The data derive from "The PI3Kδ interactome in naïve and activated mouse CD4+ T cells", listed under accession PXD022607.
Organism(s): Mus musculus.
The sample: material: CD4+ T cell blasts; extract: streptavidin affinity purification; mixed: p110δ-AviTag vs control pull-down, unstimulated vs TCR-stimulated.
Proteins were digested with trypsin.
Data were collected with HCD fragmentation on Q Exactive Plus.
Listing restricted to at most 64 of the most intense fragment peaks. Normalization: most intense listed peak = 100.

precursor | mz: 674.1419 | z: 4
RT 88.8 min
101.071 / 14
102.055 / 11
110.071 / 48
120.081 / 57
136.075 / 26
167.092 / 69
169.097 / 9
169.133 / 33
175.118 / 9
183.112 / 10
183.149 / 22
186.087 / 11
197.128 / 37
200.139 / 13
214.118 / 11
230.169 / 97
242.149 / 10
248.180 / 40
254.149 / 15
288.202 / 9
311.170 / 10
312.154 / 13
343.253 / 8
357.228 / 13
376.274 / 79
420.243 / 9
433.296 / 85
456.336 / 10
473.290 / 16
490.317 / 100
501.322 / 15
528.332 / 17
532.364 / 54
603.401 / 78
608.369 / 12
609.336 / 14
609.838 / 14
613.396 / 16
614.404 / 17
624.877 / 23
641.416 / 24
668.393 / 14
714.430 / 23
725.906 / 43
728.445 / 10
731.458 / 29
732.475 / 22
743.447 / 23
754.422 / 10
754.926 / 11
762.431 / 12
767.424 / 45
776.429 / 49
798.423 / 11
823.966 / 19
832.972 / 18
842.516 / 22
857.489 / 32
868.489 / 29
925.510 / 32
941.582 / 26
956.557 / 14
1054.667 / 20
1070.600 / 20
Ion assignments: [(101.071, "Imm-Q"), (102.055, "Imm-E"), (110.071, "Imm-H"), (186.087, "AN internal"), (230.169, "cleaved tag"), (242.149, "IQ internal"), (376.274, "y(1)+"), (473.290, "y(2)-NH3+"), (490.317, "y(2)+"), (501.322, "b(3)+"), (603.401, "y(3)+"), (614.404, "b(4)+"), (624.877, "b(9)++"), (668.393, "b(10)++"), (714.430, "y(4)-NH3+"), (725.906, "b(11)++"), (731.458, "y(4)+"), (743.447, "b(5)+"), (767.424, "b(12)-H2O++"), (776.429, "b(12)++"), (823.966, "b(13)-H2O++"), (832.972, "b(13)++"), (842.516, "b(6)+"), (868.489, "b(14)++"), (925.510, "b(15)++"), (941.582, "b(7)+"), (1054.667, "b(8)+")]
Top hit: [TMT6plex]-TGLIEVVLH[Carbamidomethyl]SDTIANIQLNK[TMT6plex]
Conf.: good
Explained intensity: 53%
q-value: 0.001
Observed mass: 2692.538 Da